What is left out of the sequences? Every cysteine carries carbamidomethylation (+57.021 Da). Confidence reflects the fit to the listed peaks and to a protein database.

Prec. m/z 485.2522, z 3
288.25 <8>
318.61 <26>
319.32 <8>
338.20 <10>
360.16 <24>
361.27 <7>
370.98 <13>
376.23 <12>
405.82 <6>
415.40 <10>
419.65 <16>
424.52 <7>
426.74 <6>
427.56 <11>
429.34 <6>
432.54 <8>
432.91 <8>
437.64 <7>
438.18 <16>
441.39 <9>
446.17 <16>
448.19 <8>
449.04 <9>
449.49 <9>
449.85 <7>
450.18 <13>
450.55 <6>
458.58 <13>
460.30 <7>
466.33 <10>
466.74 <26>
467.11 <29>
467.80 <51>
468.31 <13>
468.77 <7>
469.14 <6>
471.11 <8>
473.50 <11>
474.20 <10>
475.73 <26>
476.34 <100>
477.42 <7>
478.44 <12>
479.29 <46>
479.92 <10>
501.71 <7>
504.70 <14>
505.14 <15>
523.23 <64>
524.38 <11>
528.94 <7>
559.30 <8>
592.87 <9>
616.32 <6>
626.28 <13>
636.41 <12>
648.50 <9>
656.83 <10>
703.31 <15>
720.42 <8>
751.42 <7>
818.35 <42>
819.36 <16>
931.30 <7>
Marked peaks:
m/z 360.16: y3+ +GKR
m/z 523.23: y4+ +Y
m/z 636.41: y5+ +L
m/z 751.42: y6+ +D
m/z 376.23: y6++
m/z 419.65: y7++ +S
m/z 448.19: y8++ +G
m/z 504.70: y9++ +L
m/z 446.17: b4+
m/z 559.30: b5+ +L
m/z 616.32: b6+ +G
m/z 703.31: b7+ +S
m/z 818.35: b8+ +D
m/z 931.30: b9+ +L
m/z 466.33: b9++
m/z 479.29: precursor-H2O+++
m/z 361.27: y3+ M+1
m/z 524.38: y4+ M+1
m/z 819.36: b8+ M+1
Candidate: SRSDLGSDLYGKR
Probability: 99%
Modified residues: none; Molecular formula: C60H100N20O22; Calculated mass: 1452.7321 Da; Precursor mass error: +1.8 ppm; Bonds covered: 7 of 12; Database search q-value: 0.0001; Order taken from the database: S1-D4, G11-R13

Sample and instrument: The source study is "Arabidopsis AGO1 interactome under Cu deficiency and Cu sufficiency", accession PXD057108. This sample is of Arabidopsis thaliana origin. The sample: strain: Col-0; material: seedlings; time: 12 days growth; extract: Strep-Tactin affinity purification of TST-AGO1 complexes. Proteins were cut into peptides with trypsin. Run on Orbitrap Fusion, fragmented with CID. The fragment scans are low resolution (about ±0.5 m/z).